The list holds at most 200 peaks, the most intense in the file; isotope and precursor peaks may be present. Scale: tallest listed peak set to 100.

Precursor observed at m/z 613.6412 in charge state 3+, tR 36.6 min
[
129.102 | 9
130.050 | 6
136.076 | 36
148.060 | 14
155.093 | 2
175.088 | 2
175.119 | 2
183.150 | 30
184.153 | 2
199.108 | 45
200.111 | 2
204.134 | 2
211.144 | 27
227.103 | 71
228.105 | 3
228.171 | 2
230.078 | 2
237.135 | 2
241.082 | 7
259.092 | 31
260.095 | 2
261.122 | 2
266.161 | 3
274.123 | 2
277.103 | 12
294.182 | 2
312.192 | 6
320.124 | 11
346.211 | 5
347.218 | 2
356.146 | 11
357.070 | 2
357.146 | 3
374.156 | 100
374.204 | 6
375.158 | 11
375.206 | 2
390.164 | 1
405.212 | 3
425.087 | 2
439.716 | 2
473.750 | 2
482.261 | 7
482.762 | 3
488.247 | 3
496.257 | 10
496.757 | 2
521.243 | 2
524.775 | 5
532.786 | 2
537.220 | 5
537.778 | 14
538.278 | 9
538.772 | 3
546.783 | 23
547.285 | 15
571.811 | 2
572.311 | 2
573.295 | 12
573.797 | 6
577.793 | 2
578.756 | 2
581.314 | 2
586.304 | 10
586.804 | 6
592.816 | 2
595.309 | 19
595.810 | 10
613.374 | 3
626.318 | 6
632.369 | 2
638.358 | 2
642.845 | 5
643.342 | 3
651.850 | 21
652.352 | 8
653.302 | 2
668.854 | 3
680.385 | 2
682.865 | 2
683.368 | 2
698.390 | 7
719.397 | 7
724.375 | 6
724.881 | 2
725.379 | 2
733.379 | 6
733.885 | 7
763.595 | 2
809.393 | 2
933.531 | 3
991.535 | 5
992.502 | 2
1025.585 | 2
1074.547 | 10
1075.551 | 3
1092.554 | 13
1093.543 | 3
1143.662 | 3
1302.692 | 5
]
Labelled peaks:
| m/z | ion |
|---|---|
| 148.060 | y1 +E |
| 277.103 | y2 +E |
| 374.156 | y3 +P |
| 537.220 | y4 +Y |
| 266.161 | b2 +HK |
| 439.716 | b7++ |
| 496.257 | b8++ +L |
| 1092.554 | b9 +T |
| 546.783 | b9++ |
| 595.309 | b10++ +P |
| 1302.692 | b11 +L |
| 651.850 | b11++ |
| 733.379 | b12++ +Y |
| 130.050 | y1-H2O |
| 259.092 | y2-H2O |
| 356.146 | y3-H2O |
| 1074.547 | b9-H2O |
| 537.778 | b9-H2O++ |
| 586.304 | b10-H2O++ |
| 642.845 | b11-H2O++ |
| 724.375 | b12-H2O++ |
| 183.150 | int. PL-CO |
| 199.108 | int. TP |
| 211.144 | int. PL |
| 227.103 | int. PE |
| 228.171 | int. KV |
| 230.078 | int. DN |
| 237.135 | int. VH |
| 261.122 | int. YP |
| 294.182 | int. LTP-H2O |
| 312.192 | int. LTP |
| 374.204 | int. PLY |
| 390.164 | int. YPE |
| 136.076 | immonium Y |
| 184.153 | int. PL-CO M+1 |
| 200.111 | int. TP M+1 |
| 228.105 | int. PE M+1 |
| 260.095 | y2-H2O M+1 |
| 357.146 | y3-H2O M+1 |
| 375.158 | y3 M+1 |
| 375.206 | int. PLY M+1 |
| 496.757 | b8++ M+1 |
| 538.278 | b9-H2O++ M+1 |
| 547.285 | b9++ M+1 |
| 586.804 | b10-H2O++ M+1 |
| 595.810 | b10++ M+1 |
| 643.342 | b11-H2O++ M+1 |
| 652.352 | b11++ M+1 |
| 724.881 | b12-H2O++ M+1 |
| 725.379 | b12-H2O++ M+2 |
| 733.885 | b12++ M+1 |
| 1075.551 | b9-H2O M+1 |
ID: HKVHFDNLTPLYPEE
Match confidence: 99%
Modified residues: none
Molecular formula: C85H123N21O25
Mass error: +1.0 ppm
Intensity explained: 80%
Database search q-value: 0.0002
Organism: Caulobacter vibrioides
Observed mass: 1837.902 Da
Peptide ends: one end was not made by the enzyme
Stretches of unproven order: H1-K2, V3-N7

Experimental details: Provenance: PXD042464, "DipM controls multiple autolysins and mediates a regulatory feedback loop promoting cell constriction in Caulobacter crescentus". Sampled organism(s): Caulobacter vibrioides. The sample: strain: NA1000 derivative; material: cells; extract: anti-FLAG co-immunoprecipitation after formaldehyde crosslinking. Digestion protease: trypsin. Spectra from Q Exactive Plus, fragmentation method HCD.